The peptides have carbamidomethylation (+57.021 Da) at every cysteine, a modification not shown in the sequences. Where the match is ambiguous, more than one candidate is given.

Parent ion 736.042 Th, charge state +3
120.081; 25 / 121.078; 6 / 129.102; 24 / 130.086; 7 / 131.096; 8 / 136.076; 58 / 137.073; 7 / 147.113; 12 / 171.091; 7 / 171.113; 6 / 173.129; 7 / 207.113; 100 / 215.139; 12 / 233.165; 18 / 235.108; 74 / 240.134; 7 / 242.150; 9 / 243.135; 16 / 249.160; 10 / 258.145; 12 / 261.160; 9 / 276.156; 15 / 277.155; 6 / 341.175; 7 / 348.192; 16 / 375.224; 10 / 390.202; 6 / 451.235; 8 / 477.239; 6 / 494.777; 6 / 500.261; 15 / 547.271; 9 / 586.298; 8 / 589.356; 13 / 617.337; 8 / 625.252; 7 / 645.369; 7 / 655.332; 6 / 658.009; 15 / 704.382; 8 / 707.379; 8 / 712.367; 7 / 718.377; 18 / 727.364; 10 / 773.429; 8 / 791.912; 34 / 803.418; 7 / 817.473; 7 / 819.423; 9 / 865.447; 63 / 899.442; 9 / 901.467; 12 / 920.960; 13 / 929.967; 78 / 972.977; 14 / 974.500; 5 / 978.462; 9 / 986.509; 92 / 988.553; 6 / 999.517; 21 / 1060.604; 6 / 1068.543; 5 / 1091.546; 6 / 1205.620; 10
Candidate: AYLEFFCSKDKLDTLVEK
Confidence: 99%
Close rivals: nothing close
Modifications: only the fixed ones; Explained intensity: 71%; Source protein: Methylenetetrahydrofolate reductase (NADH) 1 (MTHFR1, Q9SE60); Organism: Arabidopsis thaliana; Precursor neutral mass: 2205.104 Da; Order not fixed by the main ion series: C7-K11, T14-L15
Fragment matches:
147.113 → y1 +K
276.156 → y2 +E
375.224 → y3 +V
589.356 → y5 +TL
704.382 → y6 +D
817.473 → y7 +L
718.377 → y12(2+)
791.912 → y13(2+) +F
865.447 → y14(2+) +F
929.967 → y15(2+) +E
986.509 → y16(2+) +L
658.009 → y16(3+)
712.367 → y17(3+) +Y
235.108 → b2 +AY
348.192 → b3 +L
477.239 → b4 +E
129.102 → y1-H2O
130.086 → y1-NH3
258.145 → y2-H2O
920.960 → y15-H2O(2+)
207.113 → a2
215.139 → int TL
243.135 → int LE
249.160 → int YL-CO
277.155 → int YL
390.202 → int LEF
120.081 → immonium F
136.076 → immonium Y

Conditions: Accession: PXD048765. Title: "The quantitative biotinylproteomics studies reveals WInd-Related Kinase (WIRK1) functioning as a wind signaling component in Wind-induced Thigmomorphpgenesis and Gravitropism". This one is from Arabidopsis thaliana. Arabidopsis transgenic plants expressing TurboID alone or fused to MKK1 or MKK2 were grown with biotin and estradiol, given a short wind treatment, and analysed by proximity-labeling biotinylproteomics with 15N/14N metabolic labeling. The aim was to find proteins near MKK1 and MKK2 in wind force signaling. Recorded for this sample: material: aerial parts; treatment: wind 4 m/s for 5 min; genotype: MKK1-TurboID transgenic. MS/MS acquired on Orbitrap Fusion Lumos.